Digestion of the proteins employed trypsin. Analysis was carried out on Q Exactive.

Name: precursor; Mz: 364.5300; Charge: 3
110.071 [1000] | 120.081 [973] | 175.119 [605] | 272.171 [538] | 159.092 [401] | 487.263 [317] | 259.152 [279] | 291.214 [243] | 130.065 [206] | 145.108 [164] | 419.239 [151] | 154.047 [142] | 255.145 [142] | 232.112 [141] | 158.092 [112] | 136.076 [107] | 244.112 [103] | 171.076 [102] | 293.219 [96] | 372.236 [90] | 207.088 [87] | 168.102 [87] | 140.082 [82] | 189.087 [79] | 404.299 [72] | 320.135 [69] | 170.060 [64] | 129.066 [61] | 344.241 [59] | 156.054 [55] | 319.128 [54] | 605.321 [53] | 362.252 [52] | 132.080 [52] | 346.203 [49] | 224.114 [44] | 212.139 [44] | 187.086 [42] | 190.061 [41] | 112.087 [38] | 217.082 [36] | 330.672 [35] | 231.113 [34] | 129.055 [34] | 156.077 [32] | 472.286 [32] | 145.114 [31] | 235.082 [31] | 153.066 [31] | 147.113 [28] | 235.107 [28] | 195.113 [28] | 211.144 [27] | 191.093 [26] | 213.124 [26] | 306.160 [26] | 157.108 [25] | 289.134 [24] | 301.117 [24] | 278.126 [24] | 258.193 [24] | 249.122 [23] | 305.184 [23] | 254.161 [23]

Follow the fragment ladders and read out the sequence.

The precursor sits at m/z 364.5300 with charge 3+, so the neutral mass is 1090.568 Da.

Reading from the C-terminal end, the y series starts at water plus a proton (19.018):
y1 175.119: +156.101 = R
y2 272.171: +97.052 = P
y3 419.239: +147.068 = F
y4 605.321: +186.082 = W
Remaining mass between the last y ion and MH+: 486.25 = a gap, not read here

Start at 1.007 (a proton) and follow the b series from the N-terminus:
b1 259.152: +258.145 = N with the terminal +144.10
b2 372.236: +113.084 = L/I
b3 487.263: +115.027 = D

The peptide assignment is (itraq4)-NLDWFPR, for which the calculated mass is 1090.568 Da. These steps cannot tell L from I.

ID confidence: 99%
Peak identities:
m/z 112.087: immonium R-NH3
m/z 120.081: immonium F
m/z 145.108: tag ion
m/z 157.108: y1-H2O+
m/z 158.092: y1-NH3+
m/z 159.092: immonium W
m/z 175.119: y1+
m/z 254.161: y2-H2O+
m/z 255.145: y2-NH3+
m/z 259.152: b1+
m/z 272.171: y2+
m/z 344.241: a2+
m/z 372.236: b2+
m/z 419.239: y3+
m/z 487.263: b3+
m/z 605.321: y4+